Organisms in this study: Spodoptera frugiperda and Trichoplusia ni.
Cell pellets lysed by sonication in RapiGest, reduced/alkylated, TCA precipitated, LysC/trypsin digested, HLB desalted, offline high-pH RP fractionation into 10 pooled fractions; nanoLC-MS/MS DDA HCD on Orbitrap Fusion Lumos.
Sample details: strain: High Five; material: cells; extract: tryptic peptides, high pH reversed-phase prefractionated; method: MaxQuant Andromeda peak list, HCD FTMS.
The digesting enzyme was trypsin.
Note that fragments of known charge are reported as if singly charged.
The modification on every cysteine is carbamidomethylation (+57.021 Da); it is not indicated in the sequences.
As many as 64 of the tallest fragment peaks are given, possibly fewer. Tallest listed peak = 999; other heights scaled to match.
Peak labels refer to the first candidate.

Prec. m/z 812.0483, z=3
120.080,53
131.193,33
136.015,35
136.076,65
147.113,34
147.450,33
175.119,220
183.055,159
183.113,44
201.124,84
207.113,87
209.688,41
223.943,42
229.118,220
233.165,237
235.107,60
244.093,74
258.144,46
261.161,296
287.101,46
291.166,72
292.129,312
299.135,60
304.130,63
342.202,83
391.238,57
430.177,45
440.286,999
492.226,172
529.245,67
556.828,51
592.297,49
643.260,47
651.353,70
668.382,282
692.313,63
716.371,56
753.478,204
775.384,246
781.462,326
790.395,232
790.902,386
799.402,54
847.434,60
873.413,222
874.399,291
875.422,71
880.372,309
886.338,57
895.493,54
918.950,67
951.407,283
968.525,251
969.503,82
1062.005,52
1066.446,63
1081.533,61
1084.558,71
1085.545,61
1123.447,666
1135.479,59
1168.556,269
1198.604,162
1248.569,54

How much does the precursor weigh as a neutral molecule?
2433.123 Da, found by subtracting 1.00728 from the m/z and multiplying the difference by 3.

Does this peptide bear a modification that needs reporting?
No modification to report.

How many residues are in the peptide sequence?
It contains 23 residues.

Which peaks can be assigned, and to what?
y1	175.119
y4	492.226
y6	692.313
y8	880.372
y9	951.407
y10	1066.446
y11	1123.447
b6	668.382
b7	781.462
b7^2+	391.238
b10	1084.558
b11	1198.604
b6-NH3	651.353
b8-NH3	895.493
a7	753.478
internal GDA	244.093
internal GDN	287.101
internal NVLL	440.286

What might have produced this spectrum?
QRGNVLLMGDNIGDAGMAEGMER
How sure: firm, 99%

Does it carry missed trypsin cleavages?
The missed-cleavage count is 1, with no cut after R2.